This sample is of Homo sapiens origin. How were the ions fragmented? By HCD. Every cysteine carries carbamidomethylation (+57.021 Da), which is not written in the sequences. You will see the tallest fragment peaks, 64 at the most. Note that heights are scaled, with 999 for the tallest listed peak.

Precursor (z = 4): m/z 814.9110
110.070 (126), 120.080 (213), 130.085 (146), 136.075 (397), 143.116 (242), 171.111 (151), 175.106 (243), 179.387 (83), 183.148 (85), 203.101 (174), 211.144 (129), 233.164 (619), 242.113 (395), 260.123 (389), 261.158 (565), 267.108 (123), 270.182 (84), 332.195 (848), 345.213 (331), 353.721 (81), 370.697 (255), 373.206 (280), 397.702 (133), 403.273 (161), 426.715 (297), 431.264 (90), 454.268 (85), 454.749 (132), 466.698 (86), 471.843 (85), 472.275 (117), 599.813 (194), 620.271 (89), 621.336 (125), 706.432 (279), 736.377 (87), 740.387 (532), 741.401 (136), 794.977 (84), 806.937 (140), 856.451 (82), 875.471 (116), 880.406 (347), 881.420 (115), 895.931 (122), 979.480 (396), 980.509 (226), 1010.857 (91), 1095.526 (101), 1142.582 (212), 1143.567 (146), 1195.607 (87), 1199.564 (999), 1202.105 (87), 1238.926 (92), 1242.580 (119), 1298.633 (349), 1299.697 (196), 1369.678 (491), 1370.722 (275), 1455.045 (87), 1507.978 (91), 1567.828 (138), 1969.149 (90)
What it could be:
1. [Acetyl]-FYTAVSRPSRGEPHFIAVGYVDDTQFVR (tentative, 60%)
2. anything else (tentative, 40%)
Ions assigned:
  110.070 imm(H)
  120.080 imm(F)
  136.075 imm(Y)
  332.195 internal FIA
  431.264 internal FIAV
  880.406 y7
  979.480 y8
  1195.607 y21²⁺
  1199.564 y10
  1298.633 y11
  1369.678 y12